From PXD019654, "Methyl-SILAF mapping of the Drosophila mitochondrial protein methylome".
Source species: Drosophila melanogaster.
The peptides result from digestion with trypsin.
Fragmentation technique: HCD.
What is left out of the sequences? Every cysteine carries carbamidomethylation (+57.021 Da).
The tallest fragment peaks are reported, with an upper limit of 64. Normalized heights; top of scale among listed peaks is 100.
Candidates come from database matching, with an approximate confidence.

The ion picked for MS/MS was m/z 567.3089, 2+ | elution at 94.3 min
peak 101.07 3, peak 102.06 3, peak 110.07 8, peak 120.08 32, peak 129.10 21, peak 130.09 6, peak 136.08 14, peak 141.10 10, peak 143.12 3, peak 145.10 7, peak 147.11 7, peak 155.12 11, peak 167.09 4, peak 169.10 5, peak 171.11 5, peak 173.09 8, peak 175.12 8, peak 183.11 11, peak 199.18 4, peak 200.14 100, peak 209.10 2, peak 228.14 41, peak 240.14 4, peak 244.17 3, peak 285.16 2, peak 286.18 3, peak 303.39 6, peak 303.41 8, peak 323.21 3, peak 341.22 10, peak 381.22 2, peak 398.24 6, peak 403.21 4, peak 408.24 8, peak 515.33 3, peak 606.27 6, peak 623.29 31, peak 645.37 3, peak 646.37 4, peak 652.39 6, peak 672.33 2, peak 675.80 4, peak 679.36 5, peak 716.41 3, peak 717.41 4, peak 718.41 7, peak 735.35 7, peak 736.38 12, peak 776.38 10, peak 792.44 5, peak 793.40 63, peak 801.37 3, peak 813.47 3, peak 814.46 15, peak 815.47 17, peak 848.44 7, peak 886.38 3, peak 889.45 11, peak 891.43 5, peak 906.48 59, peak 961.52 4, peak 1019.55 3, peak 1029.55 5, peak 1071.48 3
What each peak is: y3 (403.21) | y5 (623.29) | y6 (736.38) | y7 (793.40) | y8 (906.48) | b2 (228.14) | b3 (341.22) | b4 (398.24) | y5-NH3 (606.27) | y7-NH3 (776.38) | y8-NH3 (889.45) | b3-H2O (323.21) | b4-NH3 (381.22) | a2 (200.14) | internal-LG-CO (143.12) | internal-LG (171.11) | imm Y (136.08)
Sequence: NILGLGYNRN
Probability correct: 99%
Mods: none
Elemental formula: C49H80N16O15
Precursor mass error: +3.8 ppm
Cleavages seen: 5 of 9
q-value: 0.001
Species: Drosophila melanogaster
Order not fixed by the main ion series: N1-I2, G6-Y7, N8-N10